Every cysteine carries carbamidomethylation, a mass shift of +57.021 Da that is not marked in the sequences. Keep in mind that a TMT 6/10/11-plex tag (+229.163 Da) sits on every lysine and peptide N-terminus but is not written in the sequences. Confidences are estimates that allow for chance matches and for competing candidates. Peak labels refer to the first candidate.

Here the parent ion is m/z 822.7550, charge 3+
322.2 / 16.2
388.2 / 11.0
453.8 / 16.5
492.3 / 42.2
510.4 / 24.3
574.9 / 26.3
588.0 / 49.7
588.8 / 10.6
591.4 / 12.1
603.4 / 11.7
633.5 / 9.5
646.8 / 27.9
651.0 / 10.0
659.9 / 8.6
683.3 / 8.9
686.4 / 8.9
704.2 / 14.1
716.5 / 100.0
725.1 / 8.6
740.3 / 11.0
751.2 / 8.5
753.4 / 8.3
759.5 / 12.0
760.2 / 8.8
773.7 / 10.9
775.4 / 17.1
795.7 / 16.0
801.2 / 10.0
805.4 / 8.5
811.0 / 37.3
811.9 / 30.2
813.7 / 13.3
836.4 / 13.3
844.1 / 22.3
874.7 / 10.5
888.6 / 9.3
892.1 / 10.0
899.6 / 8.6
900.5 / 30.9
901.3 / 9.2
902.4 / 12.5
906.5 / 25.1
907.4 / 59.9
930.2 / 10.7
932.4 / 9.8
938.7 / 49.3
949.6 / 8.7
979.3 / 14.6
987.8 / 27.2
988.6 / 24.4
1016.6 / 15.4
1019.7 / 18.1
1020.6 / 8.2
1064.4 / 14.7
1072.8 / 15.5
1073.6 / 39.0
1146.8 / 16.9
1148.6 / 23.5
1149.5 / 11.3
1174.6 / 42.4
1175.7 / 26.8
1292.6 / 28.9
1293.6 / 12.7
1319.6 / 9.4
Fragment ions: 322.2 [y2 +FR], 492.3 [y4 +GL], 591.4 [y5 +V], 836.4 [y7 +NM], 949.6 [y8 +L], 1174.6 [y10 +PQ], 588.0 [y10(2+)], 659.9 [y12(2+) +GS], 775.4 [b5], 906.5 [b6 +M], 1019.7 [b7 +L], 1148.6 [b8 +E], 1292.6 [b10 +GS], 646.8 [b10(2+)], 759.5 [b12(2+) +PQ], 938.7 [b15(2+) +LNM], 1016.6 [b17(2+) +VG], 1146.8 [b19(2+) +LF], 686.4 [b4-H2O or b11-H2O(2+)], 1020.6 [b7 iso1], 1149.5 [b8 iso1], 1175.7 [y10 iso1], 1293.6 [b10 iso1]
Candidate sequences:
1. M[Oxidation]QAQAMLEGSPQLNMVGLFR	0.98
Modified residues: oxidation on M1 | Mass error: -0.0 ppm | Bond coverage: 12 of 19 | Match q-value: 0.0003 | Taxon: Homo sapiens | Order not shown by the fragments: M1-A5, G9-S10, P11-Q12, N14-M15

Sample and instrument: The sample was prepared from Homo sapiens. Sample details: fraction: 18. Digest: trypsin. MS2 spectra: CID, acquired on Orbitrap Fusion Lumos. Fragment m/z values are accurate only to about 0.5.